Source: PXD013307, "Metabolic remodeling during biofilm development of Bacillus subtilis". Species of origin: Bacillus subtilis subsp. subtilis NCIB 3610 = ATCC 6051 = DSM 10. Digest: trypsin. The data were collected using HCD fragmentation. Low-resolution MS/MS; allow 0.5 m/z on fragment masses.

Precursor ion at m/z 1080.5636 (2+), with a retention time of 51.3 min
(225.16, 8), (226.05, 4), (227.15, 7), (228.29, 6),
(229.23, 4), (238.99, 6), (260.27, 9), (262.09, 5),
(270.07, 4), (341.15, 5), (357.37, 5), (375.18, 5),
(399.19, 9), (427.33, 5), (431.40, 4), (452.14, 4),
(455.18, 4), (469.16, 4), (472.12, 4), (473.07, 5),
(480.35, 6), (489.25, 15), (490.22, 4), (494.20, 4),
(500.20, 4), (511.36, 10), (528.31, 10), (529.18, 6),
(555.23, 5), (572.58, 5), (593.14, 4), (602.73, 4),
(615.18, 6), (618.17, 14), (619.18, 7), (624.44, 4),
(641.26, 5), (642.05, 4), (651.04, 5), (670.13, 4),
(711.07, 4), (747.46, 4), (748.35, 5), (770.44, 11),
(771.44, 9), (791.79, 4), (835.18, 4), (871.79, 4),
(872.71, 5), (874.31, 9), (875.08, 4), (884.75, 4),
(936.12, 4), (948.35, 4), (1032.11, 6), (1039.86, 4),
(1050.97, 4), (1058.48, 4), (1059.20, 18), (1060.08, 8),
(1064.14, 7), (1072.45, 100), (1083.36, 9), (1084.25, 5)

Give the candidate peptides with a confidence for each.
1. RIEEIETTVQTIEENISR, firm, 99%

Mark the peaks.
262.09: y2, 270.07: b2, 375.18: y3, 399.19: b3, 489.25: y4, 490.22: y4 iso1, 500.20: a4, 511.36: b4-NH3, 528.31: b4, 618.17: y5, 619.18: y5 iso1, 624.44: b5-NH3, 641.26: b5, 747.46: y6, 770.44: b6

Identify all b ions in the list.
b2, b3, b4, b5 and b6.

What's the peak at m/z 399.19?
At m/z 399.19: b3, corresponding to the first 3 residues (RIE), charge 1+.

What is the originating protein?
Putative ATP-binding protein YdiF (ydiF, O05519), residues 579 to 596.